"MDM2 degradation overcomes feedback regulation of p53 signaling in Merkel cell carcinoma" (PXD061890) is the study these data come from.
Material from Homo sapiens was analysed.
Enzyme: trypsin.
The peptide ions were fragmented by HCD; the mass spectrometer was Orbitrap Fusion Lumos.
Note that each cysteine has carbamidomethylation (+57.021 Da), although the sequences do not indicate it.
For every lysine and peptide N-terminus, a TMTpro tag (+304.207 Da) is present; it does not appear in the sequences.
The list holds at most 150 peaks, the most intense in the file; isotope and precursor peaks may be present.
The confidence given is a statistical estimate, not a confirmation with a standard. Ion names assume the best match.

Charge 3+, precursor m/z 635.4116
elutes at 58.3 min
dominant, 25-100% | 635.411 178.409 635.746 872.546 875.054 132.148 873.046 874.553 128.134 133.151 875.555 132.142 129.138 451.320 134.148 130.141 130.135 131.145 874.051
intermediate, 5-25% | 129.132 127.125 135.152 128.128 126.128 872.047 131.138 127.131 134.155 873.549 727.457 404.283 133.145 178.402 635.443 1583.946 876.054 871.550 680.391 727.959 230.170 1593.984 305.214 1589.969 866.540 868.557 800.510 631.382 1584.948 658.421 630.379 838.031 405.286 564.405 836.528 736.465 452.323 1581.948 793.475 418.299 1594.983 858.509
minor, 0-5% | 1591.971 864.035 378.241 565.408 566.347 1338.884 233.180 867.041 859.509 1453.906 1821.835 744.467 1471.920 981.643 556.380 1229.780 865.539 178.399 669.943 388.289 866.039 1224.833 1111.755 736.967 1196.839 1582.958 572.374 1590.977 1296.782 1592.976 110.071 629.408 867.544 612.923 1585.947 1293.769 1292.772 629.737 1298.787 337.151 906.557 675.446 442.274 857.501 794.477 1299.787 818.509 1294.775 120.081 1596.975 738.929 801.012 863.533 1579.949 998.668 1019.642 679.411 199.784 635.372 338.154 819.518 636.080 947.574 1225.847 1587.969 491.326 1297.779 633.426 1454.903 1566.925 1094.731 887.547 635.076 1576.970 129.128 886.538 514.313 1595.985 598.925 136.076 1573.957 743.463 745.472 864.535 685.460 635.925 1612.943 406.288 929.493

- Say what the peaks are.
  reporter = 126.128, reporter = 127.125, reporter = 127.131, reporter = 128.128, reporter = 128.134, reporter = 129.128, reporter = 129.132, reporter = 129.138, reporter = 130.135, reporter = 130.141, reporter = 131.138, reporter = 131.145, reporter = 132.142, reporter = 132.148, reporter = 133.145, reporter = 133.151, reporter = 134.148, reporter = 134.155, reporter = 135.152, intact tag = 305.214, b4-NH3(2+) = 378.241, b1 = 418.299, y1 = 451.320, y1 13C = 452.323, b6-NH3(2+) = 491.326, b7(2+) = 556.380, y2 = 566.347, b8(2+) = 612.923, parent-H2O(3+) = 629.408, parent-H2O(3+) 13C = 629.737, parent(3+) = 635.411, parent(3+) 13C = 635.746, parent(3+) 13C2 = 636.080, b3-NH3 = 658.421, b9(2+) = 669.943, b3 = 675.446, y3 = 680.391, b10(2+) = 727.457, b10(2+) 13C = 727.959, y4 = 793.475, y4 13C = 794.477, b5-NH3 = 868.557, y5 = 906.557, b6-NH3 = 981.643, b6 = 998.668, y6 = 1019.642, b7-NH3 = 1094.731, b7 = 1111.755, a8 = 1196.839, b8 = 1224.833, b8 13C = 1225.847, y8 = 1229.780, b9 = 1338.884, b10 = 1453.906, b10 13C = 1454.903

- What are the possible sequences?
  {"ITRPLLLLNDK": "almost certain, 99%"}

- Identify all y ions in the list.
  y1, y2, y3, y4, y5, y6 and y8.

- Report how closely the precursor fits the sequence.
  A theoretical m/z of 635.4111 puts the error at +0.7 ppm.

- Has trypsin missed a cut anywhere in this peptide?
  None.

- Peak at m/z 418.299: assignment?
  m/z 418.299 corresponds to b1, i.e. the first residue (I), charge 1+.